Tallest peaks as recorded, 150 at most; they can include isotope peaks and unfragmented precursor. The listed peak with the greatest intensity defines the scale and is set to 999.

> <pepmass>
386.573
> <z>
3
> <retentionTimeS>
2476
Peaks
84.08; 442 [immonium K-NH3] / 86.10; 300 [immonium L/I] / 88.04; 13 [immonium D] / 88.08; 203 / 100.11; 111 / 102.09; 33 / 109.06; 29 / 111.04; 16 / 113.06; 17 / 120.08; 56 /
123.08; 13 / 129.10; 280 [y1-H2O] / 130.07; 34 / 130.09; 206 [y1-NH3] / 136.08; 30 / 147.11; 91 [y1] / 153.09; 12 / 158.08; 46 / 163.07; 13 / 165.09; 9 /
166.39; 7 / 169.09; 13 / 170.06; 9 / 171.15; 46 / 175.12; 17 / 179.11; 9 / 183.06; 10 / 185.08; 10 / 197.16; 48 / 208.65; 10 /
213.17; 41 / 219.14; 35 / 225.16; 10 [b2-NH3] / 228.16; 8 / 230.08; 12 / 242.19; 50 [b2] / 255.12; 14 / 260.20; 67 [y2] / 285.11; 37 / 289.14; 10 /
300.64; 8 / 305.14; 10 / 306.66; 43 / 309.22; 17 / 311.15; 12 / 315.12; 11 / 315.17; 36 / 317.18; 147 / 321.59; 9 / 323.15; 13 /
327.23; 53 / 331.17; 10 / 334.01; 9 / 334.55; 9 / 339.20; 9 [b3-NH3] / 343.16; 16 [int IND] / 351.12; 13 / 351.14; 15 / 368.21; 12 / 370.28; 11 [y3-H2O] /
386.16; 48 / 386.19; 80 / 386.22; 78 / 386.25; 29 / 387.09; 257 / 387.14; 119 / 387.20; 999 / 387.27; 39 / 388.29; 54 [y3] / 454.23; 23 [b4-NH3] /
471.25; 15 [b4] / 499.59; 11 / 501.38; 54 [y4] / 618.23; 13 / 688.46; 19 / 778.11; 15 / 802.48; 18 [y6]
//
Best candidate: KINDWIKLK (prob. 99%)
Elemental formula: C55H92N14O13
Theoretical neutral mass: 1156.6968 Da
Bonds covered: 7 of 8
Taxon: Homo sapiens
Measured neutral mass: 1156.697 Da

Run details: The sample was prepared from Homo sapiens. Conditions of this sample: material: ovarian tumor tissue; clinical group: high-grade serous ovarian carcinoma; extract: MHC class I immunoprecipitated peptides (W6/32). Take into account that no protease digestion was applied to these peptides. Instrument: Q Exactive HF.